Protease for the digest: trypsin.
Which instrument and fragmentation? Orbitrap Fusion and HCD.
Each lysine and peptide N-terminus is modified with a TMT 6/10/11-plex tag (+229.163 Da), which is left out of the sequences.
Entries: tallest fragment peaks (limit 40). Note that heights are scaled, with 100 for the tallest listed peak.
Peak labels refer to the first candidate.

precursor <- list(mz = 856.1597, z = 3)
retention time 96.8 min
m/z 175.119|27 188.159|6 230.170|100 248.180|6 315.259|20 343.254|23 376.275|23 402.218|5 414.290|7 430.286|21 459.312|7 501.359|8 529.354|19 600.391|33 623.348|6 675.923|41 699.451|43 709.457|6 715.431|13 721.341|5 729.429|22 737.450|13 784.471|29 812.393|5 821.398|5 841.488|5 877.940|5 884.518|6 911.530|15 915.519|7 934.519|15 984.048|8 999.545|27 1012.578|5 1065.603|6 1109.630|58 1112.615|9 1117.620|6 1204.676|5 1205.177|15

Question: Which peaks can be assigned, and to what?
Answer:
  175.119 y1 +R
  699.451 y6
  911.530 y8 +PD
  1012.578 y9 +T
  1109.630 y10 +P
  784.471 y12++ +TK
  915.519 y14++ +FD
  984.048 y15++ +H
  1112.615 y18++ +SVA
  343.254 b1 +I
  430.286 b2 +S
  529.354 b3 +V
  600.391 b4 +A
  737.450 b5 +H
  884.518 b6 +F
  999.545 b7 +D
  729.429 b9++ +TK
  934.519 b13++
  315.259 a1
  501.359 a3
  709.457 a5
  459.312 int TK
  230.170 tag ion

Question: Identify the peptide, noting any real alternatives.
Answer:
1. ISVAHFDTKPTPDIINALR, probability 0.99

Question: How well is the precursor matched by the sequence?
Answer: Using the theoretical m/z of 856.1634, one obtains an error of -4.4 ppm.

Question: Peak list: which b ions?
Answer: b1, b2, b3, b4, b5, b6, b7, b9 and b13.

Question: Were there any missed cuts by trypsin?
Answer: No.